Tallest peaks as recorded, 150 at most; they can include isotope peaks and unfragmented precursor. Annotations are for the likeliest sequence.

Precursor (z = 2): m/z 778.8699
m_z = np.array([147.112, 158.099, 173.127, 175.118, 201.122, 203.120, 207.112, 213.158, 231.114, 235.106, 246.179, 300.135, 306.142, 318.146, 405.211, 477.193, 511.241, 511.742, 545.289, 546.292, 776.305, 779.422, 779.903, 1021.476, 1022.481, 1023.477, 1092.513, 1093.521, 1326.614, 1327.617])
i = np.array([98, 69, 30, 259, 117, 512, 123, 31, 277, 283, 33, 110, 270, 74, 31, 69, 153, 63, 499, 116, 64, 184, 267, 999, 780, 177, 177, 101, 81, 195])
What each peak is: 147.112 -> y1 +K | 246.179 -> y2 +V | 545.289 -> y5 +PSD | 1021.476 -> y9 | 511.241 -> y9^2 | 1092.513 -> y10 +A | 1326.614 -> y12 +SF | 231.114 -> b2 +MV | 318.146 -> b3 +S | 300.135 -> b3-H2O | 203.120 -> a2 | 207.112 -> internal SF-CO | 235.106 -> internal SF | 306.142 -> internal SFA | 405.211 -> internal VSFA | 477.193 -> internal PSYE | 511.742 -> y9^2 13C | 546.292 -> y5 13C | 1022.481 -> y9 13C | 1023.477 -> y9 13C2 | 1093.521 -> y10 13C
Matches:
1. MVSFAPSYEPSDVK | 0.99
Elemental formula: C70H105N15O23S | Calculated mass: 1555.7228 Da | Bonds covered: 7 of 13

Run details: Protease for the digest: trypsin. The experiment used Q Exactive as its mass spectrometer.